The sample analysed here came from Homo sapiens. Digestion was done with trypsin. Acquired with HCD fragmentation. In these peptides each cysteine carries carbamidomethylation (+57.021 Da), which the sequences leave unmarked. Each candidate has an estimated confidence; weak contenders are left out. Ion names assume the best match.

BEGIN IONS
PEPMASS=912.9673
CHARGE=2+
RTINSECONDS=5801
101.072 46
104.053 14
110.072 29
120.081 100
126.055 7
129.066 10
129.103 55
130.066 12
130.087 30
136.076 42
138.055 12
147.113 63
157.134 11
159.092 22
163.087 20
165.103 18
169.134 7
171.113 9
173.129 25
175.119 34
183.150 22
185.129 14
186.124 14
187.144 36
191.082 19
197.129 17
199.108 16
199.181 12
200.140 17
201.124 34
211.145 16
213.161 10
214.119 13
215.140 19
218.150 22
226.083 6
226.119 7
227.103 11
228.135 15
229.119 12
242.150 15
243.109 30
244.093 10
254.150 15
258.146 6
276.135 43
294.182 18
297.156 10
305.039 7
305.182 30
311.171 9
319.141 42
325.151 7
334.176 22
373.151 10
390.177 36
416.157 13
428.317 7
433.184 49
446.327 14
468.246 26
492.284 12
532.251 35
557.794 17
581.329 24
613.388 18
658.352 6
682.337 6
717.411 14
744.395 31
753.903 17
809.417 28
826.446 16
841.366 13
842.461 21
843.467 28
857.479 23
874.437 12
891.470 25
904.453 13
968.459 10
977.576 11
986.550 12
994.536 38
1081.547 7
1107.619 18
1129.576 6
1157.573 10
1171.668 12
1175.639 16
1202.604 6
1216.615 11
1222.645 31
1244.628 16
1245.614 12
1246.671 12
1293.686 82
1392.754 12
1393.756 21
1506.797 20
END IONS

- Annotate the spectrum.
  147.113 = y1 +K, 218.150 = y2 +A, 305.182 = y3 +S, 468.246 = y4 +Y, 581.329 = y5 +L, 744.395 = y6 +Y, 857.479 = y7 +L, 994.536 = y8 +H, 1107.619 = y9 +L, 1222.645 = y10 +D, 1293.686 = y11 +A, 1392.754 = y12 +V, 1506.797 = y13 +N, 753.903 = y13²⁺, 191.082 = b1 +(+43.01)-F, 319.141 = b2 +Q, 433.184 = b3 +N, 532.251 = b4 +V, 968.459 = b8, 1081.547 = b9 +L, 129.103 = y1-H2O, 130.087 = y1-NH3, 200.140 = y2-H2O, 201.124 = y2-NH3, 809.417 = y14-NH3²⁺, 416.157 = b3-NH3, 163.087 = a1, 904.453 = precursor-NH3²⁺, 171.113 = VA internal, 186.124 = NV-CO internal, 214.119 = NV internal, 229.119 = DL internal, 243.109 = QN internal, 101.072 = Q immonium, 110.072 = H immonium, 120.081 = F immonium, 136.076 = Y immonium

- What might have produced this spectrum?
  (+43.01)-FQNVADLHLYLYSAK
Estimated confidence: 99%